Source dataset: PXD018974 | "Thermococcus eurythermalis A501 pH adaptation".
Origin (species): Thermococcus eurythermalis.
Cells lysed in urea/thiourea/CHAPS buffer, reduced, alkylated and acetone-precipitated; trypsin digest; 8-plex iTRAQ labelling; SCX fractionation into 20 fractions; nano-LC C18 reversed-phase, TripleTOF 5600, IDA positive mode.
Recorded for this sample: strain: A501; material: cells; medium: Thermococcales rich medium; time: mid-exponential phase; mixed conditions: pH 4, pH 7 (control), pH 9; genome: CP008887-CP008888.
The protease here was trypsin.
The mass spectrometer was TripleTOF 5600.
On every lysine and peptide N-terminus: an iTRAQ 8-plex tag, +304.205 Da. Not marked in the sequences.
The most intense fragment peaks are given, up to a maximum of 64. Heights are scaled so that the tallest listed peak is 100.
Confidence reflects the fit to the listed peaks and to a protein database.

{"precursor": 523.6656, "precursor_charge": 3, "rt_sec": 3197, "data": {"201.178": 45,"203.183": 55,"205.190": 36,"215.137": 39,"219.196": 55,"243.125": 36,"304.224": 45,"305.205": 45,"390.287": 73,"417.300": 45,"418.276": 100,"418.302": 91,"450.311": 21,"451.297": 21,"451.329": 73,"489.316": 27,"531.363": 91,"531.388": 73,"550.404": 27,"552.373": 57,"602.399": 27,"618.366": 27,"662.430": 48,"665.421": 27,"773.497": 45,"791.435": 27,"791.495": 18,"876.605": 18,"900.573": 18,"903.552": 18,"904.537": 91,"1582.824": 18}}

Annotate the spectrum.
b1 (418.302), b5 (904.537), y1 (451.329), b2 (531.388), y2 (552.373), b4 (773.497)

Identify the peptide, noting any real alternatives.
IILEMLTK (prob. 99%)

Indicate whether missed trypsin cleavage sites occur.
No missed cleavages.

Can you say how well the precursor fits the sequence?
With a calculated m/z of 523.6684, the error comes to -5.3 ppm.

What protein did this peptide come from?
Transcriptional regulator (TEU_01470, A0A097QRK6), residues 8 to 15.